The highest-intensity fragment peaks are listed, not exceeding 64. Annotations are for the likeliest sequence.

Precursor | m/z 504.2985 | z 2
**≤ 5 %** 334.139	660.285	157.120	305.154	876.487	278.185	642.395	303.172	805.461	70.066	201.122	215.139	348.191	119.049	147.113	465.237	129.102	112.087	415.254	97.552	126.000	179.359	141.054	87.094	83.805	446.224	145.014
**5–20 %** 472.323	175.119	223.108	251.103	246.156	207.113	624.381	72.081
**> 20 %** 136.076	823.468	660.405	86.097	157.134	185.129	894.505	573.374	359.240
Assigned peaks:
86.097 → L/I immonium
112.087 → R-NH3 immonium
136.076 → Y immonium
157.134 → a2
175.119 → y1
185.129 → b2
215.139 → internal TI
223.108 → internal YS-CO
246.156 → y2
251.103 → internal YS
278.185 → y5-H2O(2+)
348.191 → b3
359.240 → y3
415.254 → internal STII
465.237 → internal YSTI
472.323 → y4
573.374 → y5
642.395 → y6-H2O
660.405 → y6
805.461 → y7-H2O
823.468 → y7
876.487 → y8-H2O
894.505 → y8
Top candidate: LAYSTIIAR (high, 99%)
Modifications: none | Monoisotopic mass: 1006.5811 Da | Mass error: +1.3 ppm | Intensity explained: 92% | Bonds covered: 8 of 8 | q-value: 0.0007 | Observed mass: 1006.582 Da

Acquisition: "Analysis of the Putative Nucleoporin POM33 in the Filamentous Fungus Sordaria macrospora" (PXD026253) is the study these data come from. Sampled organism(s): Sordaria macrospora. Sample details: material: mycelium; medium: biomalt maize medium (BMM), liquid; time: 3 days growth; extract: anti-TagRFP-T pulldown, in-gel tryptic digest. The sample was digested using trypsin. The mass spectrometer used for acquisition was Q Exactive HF. Charge deconvolution was applied to those fragments whose charge was readable.